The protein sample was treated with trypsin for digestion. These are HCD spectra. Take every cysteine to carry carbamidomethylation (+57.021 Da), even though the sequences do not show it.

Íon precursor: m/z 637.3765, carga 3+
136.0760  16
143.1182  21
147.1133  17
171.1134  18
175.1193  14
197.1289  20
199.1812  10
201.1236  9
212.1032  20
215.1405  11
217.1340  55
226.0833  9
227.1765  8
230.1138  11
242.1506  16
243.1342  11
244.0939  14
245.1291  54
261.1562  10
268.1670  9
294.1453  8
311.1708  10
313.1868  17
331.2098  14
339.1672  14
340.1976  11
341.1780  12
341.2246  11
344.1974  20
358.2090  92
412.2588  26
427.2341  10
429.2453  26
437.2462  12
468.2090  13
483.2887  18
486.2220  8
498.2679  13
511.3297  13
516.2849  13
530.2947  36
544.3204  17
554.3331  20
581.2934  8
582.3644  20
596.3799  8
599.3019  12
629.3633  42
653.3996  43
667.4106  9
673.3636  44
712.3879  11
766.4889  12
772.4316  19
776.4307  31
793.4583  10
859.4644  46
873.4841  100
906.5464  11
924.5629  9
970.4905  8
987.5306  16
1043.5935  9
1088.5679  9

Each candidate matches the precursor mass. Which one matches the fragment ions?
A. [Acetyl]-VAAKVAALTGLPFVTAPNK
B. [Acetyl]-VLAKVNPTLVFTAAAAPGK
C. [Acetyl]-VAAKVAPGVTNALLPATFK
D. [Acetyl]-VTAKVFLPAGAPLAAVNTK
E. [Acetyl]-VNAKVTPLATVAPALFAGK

It is A, [Acetyl]-VAAKVAALTGLPFVTAPNK. Totals of matched b and y ions: 16 for A, 2 for B, 4 for C, 2 for D and 3 for E.

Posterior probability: 95%
Identified fragments: 143.1182 = VA-28 internal, 147.1133 = y1, 171.1134 = VA internal, 197.1289 = LT-18 internal, 201.1236 = VT internal, 212.1032 = PN internal, 215.1405 = LT internal, 217.1340 = PF-28 internal, 242.1506 = VAA internal, 245.1291 = PF internal, 261.1562 = y2, 268.1670 = GLP internal, 340.1976 = y3-18, 344.1974 = PFV internal, 358.2090 = y3, 412.2588 = b4, 429.2453 = y4, 437.2462 = y8^2+, 511.3297 = b5, 516.2849 = PFVTA internal, 530.2947 = y5, 582.3644 = b6, 629.3633 = y6, 653.3996 = b7, 766.4889 = b8, 776.4307 = y7, 873.4841 = y8, 906.5464 = b10-18, 924.5629 = b10, 1043.5935 = y10